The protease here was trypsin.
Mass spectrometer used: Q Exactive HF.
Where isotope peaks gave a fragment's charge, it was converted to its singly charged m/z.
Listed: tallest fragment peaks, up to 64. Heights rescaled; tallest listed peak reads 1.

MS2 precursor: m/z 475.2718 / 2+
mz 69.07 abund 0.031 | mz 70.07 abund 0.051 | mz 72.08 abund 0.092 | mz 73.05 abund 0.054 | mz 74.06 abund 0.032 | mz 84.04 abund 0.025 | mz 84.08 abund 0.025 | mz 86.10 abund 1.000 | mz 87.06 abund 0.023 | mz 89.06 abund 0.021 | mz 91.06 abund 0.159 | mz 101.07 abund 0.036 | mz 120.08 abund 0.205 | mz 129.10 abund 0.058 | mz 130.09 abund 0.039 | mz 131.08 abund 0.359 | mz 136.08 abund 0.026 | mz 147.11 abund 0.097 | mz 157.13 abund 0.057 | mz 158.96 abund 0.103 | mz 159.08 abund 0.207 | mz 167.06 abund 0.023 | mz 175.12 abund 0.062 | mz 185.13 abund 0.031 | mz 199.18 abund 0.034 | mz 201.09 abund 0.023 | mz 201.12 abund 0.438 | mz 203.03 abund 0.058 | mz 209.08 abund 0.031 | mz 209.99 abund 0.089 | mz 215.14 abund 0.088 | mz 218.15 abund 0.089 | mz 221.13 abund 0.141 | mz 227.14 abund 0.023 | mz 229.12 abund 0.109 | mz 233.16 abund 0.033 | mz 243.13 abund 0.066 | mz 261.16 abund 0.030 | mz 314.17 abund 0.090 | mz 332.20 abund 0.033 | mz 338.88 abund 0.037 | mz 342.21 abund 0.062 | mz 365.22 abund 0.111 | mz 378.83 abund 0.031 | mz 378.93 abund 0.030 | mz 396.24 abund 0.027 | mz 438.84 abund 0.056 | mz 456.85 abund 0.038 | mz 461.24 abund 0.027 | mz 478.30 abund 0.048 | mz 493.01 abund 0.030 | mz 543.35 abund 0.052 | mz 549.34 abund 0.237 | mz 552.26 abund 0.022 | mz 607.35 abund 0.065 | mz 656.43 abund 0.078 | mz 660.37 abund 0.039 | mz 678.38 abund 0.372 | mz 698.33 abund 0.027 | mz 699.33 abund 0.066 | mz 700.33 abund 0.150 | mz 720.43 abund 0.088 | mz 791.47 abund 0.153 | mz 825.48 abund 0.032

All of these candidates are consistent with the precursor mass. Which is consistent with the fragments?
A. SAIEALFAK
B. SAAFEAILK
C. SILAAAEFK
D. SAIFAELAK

Selected: A, SAIEALFAK.

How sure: high, 99%
Ions assigned: imm. E-H2O at 84.04 | imm. K-NH3 at 84.08 | imm. L/I at 86.10 | imm. F at 120.08 | y1-H2O at 129.10 | y1-NH3 at 130.09 | a2 at 131.08 | y1 at 147.11 | int. AI-CO at 157.13 | b2 at 159.08 | int. AI at 185.13 | int. EA at 201.09 | y2-NH3 at 201.12 | int. IE-CO at 215.14 | y2 at 218.15 | int. LF-CO at 233.16 | int. IE at 243.13 | int. LF at 261.16 | int. AIE at 314.17 | int. ALF at 332.20 | y3 at 365.22 | y7^2 at 396.24 | int. EALF at 461.24 | y4 at 478.30 | y5 at 549.34 | y6-H2O at 660.37 | y6 at 678.38 | y7 at 791.47